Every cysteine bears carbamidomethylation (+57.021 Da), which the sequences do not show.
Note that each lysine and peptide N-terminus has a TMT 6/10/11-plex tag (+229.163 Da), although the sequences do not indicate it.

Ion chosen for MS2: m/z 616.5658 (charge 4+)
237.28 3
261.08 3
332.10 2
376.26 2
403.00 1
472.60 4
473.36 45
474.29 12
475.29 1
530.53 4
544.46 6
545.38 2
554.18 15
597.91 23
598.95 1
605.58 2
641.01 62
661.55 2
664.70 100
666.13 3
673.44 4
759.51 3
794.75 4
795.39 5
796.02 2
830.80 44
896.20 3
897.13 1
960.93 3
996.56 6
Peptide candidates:
- CCNHPYLFPVAAMEAPK (0.99)
Formula: C105[13C]8H173N25[15N]2O28S3; Calculated monoisotopic mass: 2462.2315 Da; Error: +1.1 ppm; Bond coverage: 6 of 16; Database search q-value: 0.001; Protein match: Chromodomain-helicase-DNA-binding protein 4 (CHD4, Q14839); Residues the ladder does not order: C1-V10, P16-K17
Interpreted peaks: {"y(2)++": 237.28, "y(2)": 473.36, "y(2) isotope": 474.29, "y(3)": 544.46, "y(3) isotope": 545.38, "y(4)": 673.44, "b(10)++": 759.51, "b(11)++": 794.75, "b(12)++": 830.80, "b(13)++": 896.20, "b(14)++": 960.93}

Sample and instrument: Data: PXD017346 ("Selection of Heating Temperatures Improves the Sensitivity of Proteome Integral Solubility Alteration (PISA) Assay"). Taxonomy: Homo sapiens. The peptides result from digestion with trypsin. For these measurements the instrument was Orbitrap Fusion and fragmentation was done by CID. The fragment scans are low resolution (about ±0.5 m/z).